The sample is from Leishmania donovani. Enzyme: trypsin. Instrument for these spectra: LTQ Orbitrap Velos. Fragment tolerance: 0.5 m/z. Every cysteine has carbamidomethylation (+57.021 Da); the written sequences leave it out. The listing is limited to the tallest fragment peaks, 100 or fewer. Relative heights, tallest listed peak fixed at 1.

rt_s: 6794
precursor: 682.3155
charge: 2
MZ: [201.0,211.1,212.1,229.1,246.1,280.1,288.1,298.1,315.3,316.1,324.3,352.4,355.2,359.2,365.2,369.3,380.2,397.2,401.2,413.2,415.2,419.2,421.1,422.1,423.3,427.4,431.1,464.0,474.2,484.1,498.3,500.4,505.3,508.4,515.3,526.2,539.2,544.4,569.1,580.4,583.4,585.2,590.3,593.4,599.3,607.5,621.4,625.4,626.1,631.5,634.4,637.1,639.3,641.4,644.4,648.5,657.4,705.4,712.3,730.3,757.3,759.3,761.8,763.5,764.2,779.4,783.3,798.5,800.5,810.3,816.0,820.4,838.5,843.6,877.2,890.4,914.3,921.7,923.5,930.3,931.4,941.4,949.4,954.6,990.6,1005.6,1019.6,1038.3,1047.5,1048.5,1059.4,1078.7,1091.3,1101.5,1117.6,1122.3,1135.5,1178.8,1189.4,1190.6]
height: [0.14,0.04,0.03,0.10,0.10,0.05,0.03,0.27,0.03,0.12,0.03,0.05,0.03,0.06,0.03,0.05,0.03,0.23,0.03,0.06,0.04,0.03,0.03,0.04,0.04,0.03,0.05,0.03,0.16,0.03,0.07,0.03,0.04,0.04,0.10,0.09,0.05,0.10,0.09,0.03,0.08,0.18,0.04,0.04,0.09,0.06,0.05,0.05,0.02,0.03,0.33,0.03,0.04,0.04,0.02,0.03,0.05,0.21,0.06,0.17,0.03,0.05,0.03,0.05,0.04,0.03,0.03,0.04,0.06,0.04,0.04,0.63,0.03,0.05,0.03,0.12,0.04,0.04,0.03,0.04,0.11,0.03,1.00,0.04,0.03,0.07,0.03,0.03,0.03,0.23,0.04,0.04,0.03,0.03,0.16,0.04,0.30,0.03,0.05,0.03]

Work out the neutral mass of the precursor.
Evaluating 2 × (m/z − 1.00728) gives 1362.616 Da.

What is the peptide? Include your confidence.
DLSVEDACDLAR, probability 0.99

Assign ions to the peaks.
246.1 -> y2 | 359.2 -> y3 | 474.2 -> y4 | 634.4 -> y5 | 705.4 -> y6 | 820.4 -> y7 | 949.4 -> y8 | 1048.5 -> y9 | 1135.5 -> y10 | 229.1 -> b2 | 316.1 -> b3 | 415.2 -> b4 | 544.4 -> b5 | 730.3 -> b7 | 890.4 -> b8 | 931.4 -> y8-H2O | 1117.6 -> y10-H2O | 211.1 -> b2-H2O | 298.1 -> b3-H2O | 397.2 -> b4-H2O | 526.2 -> b5-H2O | 641.4 -> b6-H2O | 712.3 -> b7-H2O | 201.0 -> a2 | 288.1 -> a3